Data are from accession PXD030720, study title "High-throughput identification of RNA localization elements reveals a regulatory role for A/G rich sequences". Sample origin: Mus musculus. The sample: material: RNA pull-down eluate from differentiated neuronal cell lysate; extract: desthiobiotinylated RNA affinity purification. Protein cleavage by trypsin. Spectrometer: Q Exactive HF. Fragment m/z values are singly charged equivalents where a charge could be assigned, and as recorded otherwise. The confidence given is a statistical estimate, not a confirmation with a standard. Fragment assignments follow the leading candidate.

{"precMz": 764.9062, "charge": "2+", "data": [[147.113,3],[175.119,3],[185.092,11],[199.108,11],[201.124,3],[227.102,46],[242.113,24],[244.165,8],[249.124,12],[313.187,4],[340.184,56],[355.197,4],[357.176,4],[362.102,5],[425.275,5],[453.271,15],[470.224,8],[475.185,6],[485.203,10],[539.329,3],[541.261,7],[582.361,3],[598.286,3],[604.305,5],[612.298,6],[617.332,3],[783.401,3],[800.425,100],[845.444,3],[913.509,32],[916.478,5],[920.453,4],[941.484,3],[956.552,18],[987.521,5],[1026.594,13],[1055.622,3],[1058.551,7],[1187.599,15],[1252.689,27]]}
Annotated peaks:
mz,ion
147.113,y_1 +K
604.305,y_5
800.425,y_7 +PV
913.509,y_8 +L
1026.594,y_9 +I
1252.689,y_11 +PE
783.401,y_7-NH3
485.203,b_4-H2O
598.286,b_5-H2O
249.124,a_2
199.108,int PE-CO
227.102,int PE
340.184,int PEI
453.271,int PEIL
Proposed sequence: EFPEILPVNQNTK [0.99]
Chemical formula: C69H109N17O22 | Calculated mass: 1527.7933 Da | Error: +3.0 ppm | Order not shown by the fragments: E1-F2, P3-E4, P7-V8, N9-T12